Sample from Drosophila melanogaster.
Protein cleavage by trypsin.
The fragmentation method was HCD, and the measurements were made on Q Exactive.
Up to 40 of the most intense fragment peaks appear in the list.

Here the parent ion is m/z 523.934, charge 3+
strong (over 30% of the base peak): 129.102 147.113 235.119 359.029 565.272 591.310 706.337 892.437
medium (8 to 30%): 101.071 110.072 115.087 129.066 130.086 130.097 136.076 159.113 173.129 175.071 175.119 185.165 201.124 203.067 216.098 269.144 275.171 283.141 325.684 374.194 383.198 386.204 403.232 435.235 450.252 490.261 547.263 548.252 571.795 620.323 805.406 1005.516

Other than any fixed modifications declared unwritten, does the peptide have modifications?
Yes, list deamidation on N1.

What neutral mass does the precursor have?
Evaluating 3 × (m/z − 1.00728) gives 1568.780 Da.

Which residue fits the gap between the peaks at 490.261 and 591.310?
The gap comes to 101.049. The residue that fits is threonine (T), residue mass 101.048.

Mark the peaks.
147.113 [y(1) +K] | 275.171 [y(3) +GA] | 403.232 [y(4) +Q] | 490.261 [y(5) +S] | 591.310 [y(6) +T] | 706.337 [y(7) +D] | 805.406 [y(8) +V] | 892.437 [y(9) +S] | 1005.516 [y(10) +I] | 571.795 [y(11)(2+) +H] | 620.323 [y(12)(2+) +P] | 203.067 [b(2) +N(+0.98)S] | 565.272 [b(5) +KPH] | 283.141 [b(5)(2+)] | 383.198 [b(7)(2+) +IS] | 129.102 [y(1)-H2O] | 130.086 [y(1)-NH3] | 201.124 [y(2)-NH3] | 386.204 [y(4)-NH3] | 547.263 [b(5)-H2O] | 548.252 [b(5)-NH3] | 374.194 [b(7)-H2O(2+)] | 175.071 [a(2)] | 129.066 [internal GA] | 216.098 [internal SQ] | 235.119 [internal PH] | 435.235 [internal PHIS] | 101.071 [immonium Q] | 110.072 [immonium H]

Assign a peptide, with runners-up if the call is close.
N(+0.98)SKPHISVDTSQGAK 0.95

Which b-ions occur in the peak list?
b2, b5 and b7.

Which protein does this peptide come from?
Endoplasmic reticulum chaperone BiP (Hsc70-3, P29844), residues 124 to 138.

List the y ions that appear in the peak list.
y1, y3, y4, y5, y6, y7, y8, y9, y10, y11 and y12.